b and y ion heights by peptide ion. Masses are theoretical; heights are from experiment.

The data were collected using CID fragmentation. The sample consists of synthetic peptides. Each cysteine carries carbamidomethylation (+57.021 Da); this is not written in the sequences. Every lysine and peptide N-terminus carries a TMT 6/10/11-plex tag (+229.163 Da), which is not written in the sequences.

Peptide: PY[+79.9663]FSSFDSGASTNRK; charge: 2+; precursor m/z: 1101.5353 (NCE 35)
```
376.276:0.130 y1
481.783:0.010 y7²⁺
525.299:0.010 y8²⁺
570.253:0.050 b2
582.812:0.020 y9²⁺
646.420:0.040 y3
699.862:0.020 y11²⁺
717.321:0.850 b3
743.378:0.010 y12²⁺
747.467:0.050 y4
804.353:0.010 b4
834.500:0.080 y5
891.385:0.020 b5
905.537:0.040 y6
913.901:0.030 b14²⁺
938.427:0.040 y14²⁺
962.558:0.060 y7
1038.453:1.000 b6
1049.590:0.770 y8
1153.480:0.560 b7
1164.617:0.030 y9
1240.512:0.030 b8
1297.534:0.020 b9
1311.685:0.020 y10
1368.571:0.030 b10
1398.718:0.020 y11
1485.750:0.050 y12
1632.818:0.020 y13
1670.694:0.010 b13
1826.795:0.020 b14
1875.848:0.010 y14
```

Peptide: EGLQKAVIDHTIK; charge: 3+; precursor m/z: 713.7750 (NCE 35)
```
359.213:0.100 b1
364.237:0.080 y4²⁺
376.276:0.480 y1
416.234:0.050 b2
421.750:0.020 y5²⁺
478.292:0.010 y6²⁺
489.360:0.350 y2
507.821:0.250 b5²⁺
527.827:0.010 y7²⁺
529.318:0.160 b3
543.340:0.610 b6²⁺
563.345:0.030 y8²⁺
590.407:0.410 y3
592.874:1.000 b7²⁺
649.416:0.710 b8²⁺
657.377:0.110 b4
706.929:0.800 b9²⁺
727.466:0.830 y4
741.974:0.070 y9²⁺
775.459:0.360 b10²⁺
806.003:0.050 y10²⁺
825.983:0.250 b11²⁺
842.493:0.240 y5
862.545:0.030 y11²⁺
882.525:0.130 b12²⁺
891.056:0.240 y12²⁺
955.577:0.460 y6
1014.635:0.020 b5
1054.646:0.100 y7
1085.672:0.030 b6
1125.683:0.050 y8
1184.740:0.060 b7
1297.824:0.050 b8
1412.851:0.100 b9
```

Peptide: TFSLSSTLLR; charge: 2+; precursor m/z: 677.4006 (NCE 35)
```
288.203:0.100 y2
331.218:0.660 b1
401.287:0.070 y3
478.286:0.390 b2
502.335:0.280 y4
512.295:0.060 y9²⁺
565.318:0.550 b3
589.367:0.240 y5
678.402:0.040 b4
765.434:0.500 b5
789.483:0.320 y7
852.466:0.200 b6
876.515:0.690 y8
953.514:0.480 b7
1023.583:1.000 y9
1066.598:0.580 b8
1179.682:0.700 b9
```